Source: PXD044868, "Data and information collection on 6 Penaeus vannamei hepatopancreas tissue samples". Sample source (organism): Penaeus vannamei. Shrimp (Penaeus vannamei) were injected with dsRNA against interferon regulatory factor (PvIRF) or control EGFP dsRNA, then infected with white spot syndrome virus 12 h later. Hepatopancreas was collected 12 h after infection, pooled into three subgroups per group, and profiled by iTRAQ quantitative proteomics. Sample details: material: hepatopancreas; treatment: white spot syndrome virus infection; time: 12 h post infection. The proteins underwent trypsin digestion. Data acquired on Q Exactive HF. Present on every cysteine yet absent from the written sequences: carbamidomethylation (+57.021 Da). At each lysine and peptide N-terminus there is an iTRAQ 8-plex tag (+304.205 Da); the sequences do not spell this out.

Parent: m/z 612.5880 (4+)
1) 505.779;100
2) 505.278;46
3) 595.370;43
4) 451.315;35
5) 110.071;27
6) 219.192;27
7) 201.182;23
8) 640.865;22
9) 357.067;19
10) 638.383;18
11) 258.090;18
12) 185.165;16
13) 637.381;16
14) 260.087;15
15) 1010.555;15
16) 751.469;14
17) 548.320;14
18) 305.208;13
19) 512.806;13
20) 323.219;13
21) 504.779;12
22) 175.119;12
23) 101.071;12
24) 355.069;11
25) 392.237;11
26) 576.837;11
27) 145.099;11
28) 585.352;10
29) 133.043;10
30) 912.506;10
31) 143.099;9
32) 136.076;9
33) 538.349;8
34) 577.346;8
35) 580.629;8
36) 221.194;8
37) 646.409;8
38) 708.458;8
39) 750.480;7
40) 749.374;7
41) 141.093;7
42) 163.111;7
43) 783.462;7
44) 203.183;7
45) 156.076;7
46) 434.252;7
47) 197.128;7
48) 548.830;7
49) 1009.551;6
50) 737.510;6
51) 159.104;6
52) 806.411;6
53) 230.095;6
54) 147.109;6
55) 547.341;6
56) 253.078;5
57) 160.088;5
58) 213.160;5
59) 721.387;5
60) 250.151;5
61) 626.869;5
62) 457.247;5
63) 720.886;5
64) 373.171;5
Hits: {"EIVHLQAGQCGNQIGSK": "99%"}
Error: +0.7 ppm; Cleavages seen: 14 of 16; Protein match: Tubulin beta chain (tub, A0A3S5HJG4); Protein positions: 3-19; Residues whose order the peaks leave open: L5-Q6, G11-N12
Peak assignments:
101.071,Imm-Q
110.071,Imm-H
133.043,Imm-C(cam)
392.237,b4++
434.252,b1
451.315,y1
512.806,b6++
538.349,y2
547.341,b2
548.320,b7++
576.837,b8++
595.370,y3
640.865,b9++
646.409,b3
708.458,y4
720.886,b10++
721.387,b10++ M+1
783.462,b4
806.411,b12++